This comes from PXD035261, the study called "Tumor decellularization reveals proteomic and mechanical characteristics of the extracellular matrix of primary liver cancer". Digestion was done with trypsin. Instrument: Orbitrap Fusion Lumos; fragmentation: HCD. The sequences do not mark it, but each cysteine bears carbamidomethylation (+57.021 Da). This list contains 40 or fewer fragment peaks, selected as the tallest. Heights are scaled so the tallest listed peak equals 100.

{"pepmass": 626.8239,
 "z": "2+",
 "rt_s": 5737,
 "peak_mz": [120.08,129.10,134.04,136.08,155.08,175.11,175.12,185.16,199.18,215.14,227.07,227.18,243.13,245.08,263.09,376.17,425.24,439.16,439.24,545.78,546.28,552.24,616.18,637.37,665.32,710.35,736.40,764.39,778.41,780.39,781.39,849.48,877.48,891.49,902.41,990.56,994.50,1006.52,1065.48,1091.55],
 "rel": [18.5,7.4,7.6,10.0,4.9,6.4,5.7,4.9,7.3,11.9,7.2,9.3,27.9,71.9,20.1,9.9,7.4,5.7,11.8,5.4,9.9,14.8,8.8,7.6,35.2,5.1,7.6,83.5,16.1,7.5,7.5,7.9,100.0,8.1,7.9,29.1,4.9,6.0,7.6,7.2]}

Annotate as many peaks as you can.
877.48 = b8, 764.39 = b7, 245.08 = y2-H2O, 665.32 = b6, 990.56 = b9, 243.13 = int EL, 263.09 = y2, 552.24 = b5, 215.14 = int EL-CO, 439.24 = b8++, 376.17 = y3, 227.18 = int LL, 849.48 = a8, 736.40 = a7, 134.04 = y1, 199.18 = int LL-CO, 439.16 = b4

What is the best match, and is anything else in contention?
GDHELLVLLED
Confidence: confident

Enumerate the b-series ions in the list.
b4, b5, b6, b7, b8 and b9.

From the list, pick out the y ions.
y1, y2 and y3.

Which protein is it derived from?
Angiopoietin-related protein 6 (ANGPTL6, Q8NI99), residues 341 to 351.